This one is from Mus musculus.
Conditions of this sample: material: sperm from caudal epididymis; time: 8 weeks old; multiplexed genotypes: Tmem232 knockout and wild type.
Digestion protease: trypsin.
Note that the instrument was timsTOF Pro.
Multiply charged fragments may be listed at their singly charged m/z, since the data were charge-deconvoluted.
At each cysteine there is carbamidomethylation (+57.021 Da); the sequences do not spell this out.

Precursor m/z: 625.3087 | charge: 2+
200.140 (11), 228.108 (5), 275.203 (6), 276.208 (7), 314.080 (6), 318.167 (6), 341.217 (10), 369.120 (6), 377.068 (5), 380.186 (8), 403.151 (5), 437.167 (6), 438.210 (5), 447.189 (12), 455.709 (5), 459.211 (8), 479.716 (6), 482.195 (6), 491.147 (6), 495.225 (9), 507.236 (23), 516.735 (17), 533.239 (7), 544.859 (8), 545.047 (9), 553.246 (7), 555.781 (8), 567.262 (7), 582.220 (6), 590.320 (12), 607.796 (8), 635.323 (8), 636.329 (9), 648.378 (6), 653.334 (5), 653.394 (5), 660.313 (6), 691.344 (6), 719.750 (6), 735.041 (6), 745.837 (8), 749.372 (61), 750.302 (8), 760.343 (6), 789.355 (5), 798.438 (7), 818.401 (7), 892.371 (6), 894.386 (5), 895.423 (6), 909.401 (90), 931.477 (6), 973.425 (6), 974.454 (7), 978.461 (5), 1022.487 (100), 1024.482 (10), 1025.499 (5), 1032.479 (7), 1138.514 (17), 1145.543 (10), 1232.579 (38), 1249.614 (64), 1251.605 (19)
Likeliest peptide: NILCNKCATR
How sure: 0.99
Monoisotopic mass: 1248.6067 Da | Precursor error: -3.1 ppm | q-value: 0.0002 | From protein: Four and a half LIM domains 4 (Fhl4, Q8CDC8) | Protein's organism: Mus musculus | Residues whose order the peaks leave open: N1-I2, C7-A8, T9-R10
Annotation:
200.140: a2
318.167: y5++
341.217: b3
507.236: y4
635.323: y5
749.372: y6
892.371: y7-NH3
909.401: y7
974.454: b8
1022.487: y8
1249.614: precursor